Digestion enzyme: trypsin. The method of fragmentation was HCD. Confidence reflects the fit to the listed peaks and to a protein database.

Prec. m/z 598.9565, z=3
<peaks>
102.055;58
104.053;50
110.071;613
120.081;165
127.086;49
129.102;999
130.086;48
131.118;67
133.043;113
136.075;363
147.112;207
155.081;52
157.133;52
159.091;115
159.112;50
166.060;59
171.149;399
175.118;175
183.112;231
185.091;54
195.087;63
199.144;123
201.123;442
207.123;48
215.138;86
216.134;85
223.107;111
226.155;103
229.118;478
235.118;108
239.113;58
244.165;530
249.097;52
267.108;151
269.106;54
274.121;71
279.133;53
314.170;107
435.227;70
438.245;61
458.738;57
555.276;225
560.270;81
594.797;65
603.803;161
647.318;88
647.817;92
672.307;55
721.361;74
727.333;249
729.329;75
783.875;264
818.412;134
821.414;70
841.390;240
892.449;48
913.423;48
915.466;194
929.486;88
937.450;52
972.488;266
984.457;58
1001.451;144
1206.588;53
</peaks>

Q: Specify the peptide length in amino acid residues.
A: 17 residues long.

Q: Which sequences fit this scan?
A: LDLC(cam)SPHGPPGPEGHPK
Confidence in the match: 99%

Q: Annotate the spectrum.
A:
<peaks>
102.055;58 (E immonium)
104.053;50 (?)
110.071;613 (H immonium)
120.081;165 (?)
127.086;49 (internal GP-CO)
129.102;999 (y1-H2O)
130.086;48 (y1-NH3)
131.118;67 (?)
133.043;113 (C(cam) immonium)
136.075;363 (?)
147.112;207 (y1)
155.081;52 (internal GP)
157.133;52 (?)
159.091;115 (?)
159.112;50 (?)
166.060;59 (?)
171.149;399 (?)
175.118;175 (?)
183.112;231 (?)
185.091;54 (internal SP)
195.087;63 (internal HG)
199.144;123 (?)
201.123;442 (a2)
207.123;48 (internal PH-CO)
215.138;86 (?)
216.134;85 (?)
223.107;111 (?)
226.155;103 (y2-H2O)
229.118;478 (b2)
235.118;108 (internal PH)
239.113;58 (?)
244.165;530 (y2)
249.097;52 (?)
267.108;151 (?)
269.106;54 (?)
274.121;71 (internal LC(cam))
279.133;53 (?)
314.170;107 (?)
435.227;70 (?)
438.245;61 (y4)
458.738;57 (?)
555.276;225 (y11++)
560.270;81 (?)
594.797;65 (y12-H2O++)
603.803;161 (y12++)
647.318;88 (y13++)
647.817;92 (y13++ isotope)
672.307;55 (?)
721.361;74 (y7)
727.333;249 (y14++)
729.329;75 (?)
783.875;264 (y15++)
818.412;134 (y8)
821.414;70 (?)
841.390;240 (y16++)
892.449;48 (?)
913.423;48 (?)
915.466;194 (y9)
929.486;88 (?)
937.450;52 (?)
972.488;266 (y10)
984.457;58 (?)
1001.451;144 (?)
1206.588;53 (y12)
</peaks>

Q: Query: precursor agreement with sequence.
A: The expected m/z is 598.9579, making the error -2.4 ppm.

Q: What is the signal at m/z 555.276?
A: The ion at m/z 555.276 is y11++, corresponding to the last 11 residues (HGPPGPEGHPK), charge 2+.